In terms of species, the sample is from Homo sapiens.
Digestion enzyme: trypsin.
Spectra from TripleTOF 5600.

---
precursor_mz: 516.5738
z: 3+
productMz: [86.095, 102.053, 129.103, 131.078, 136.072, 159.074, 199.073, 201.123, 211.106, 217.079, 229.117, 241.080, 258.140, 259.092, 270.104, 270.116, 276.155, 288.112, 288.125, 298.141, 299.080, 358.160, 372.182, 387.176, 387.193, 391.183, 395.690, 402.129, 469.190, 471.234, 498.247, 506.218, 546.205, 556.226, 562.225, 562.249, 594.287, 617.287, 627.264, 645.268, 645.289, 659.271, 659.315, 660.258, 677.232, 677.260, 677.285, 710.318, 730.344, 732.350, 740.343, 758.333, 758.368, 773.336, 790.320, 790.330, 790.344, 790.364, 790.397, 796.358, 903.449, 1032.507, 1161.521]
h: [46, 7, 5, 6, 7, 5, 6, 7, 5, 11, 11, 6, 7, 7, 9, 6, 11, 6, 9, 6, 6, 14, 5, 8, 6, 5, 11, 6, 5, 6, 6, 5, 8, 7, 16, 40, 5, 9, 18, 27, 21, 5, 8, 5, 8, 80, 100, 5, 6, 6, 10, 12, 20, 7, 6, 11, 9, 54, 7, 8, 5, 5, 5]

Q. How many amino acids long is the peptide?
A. 14 residues in total.

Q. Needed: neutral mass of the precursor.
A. Subtract 1.00728 from the m/z and multiply the result by 3: 1546.700 Da.

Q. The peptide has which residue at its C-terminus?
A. Lysine, i.e. K.

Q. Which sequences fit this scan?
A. ASEVEEILDGNDEK (high)

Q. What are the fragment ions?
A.
86.095,imm. L/I
129.103,y1-H2O
159.074,b2
258.140,y2-H2O
270.104,b3-H2O
276.155,y2
288.125,b3
372.182,int EEI
387.176,y7-NH3++
387.193,b4
391.183,y3
395.690,y7++
402.129,int DGND
562.249,y5
627.264,b6-H2O
645.268,b6
659.271,y6-H2O
660.258,y6-NH3
677.285,y6
730.344,y13-NH3++
740.343,b7-H2O
758.368,b7
773.336,y7-NH3
790.364,y7
903.449,y8
1032.507,y9
1161.521,y10

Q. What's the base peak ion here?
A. The identity of the m/z 677.285 peak is y6: the last 6 residues (DGNDEK), charge 1+.

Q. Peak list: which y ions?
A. y2, y3, y5, y6, y7, y8, y9 and y10.

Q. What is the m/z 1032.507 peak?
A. m/z 1032.507 is identified as y9, representing the last 9 residues (EILDGNDEK), charge 1+.

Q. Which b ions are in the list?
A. b2, b3, b4, b6 and b7.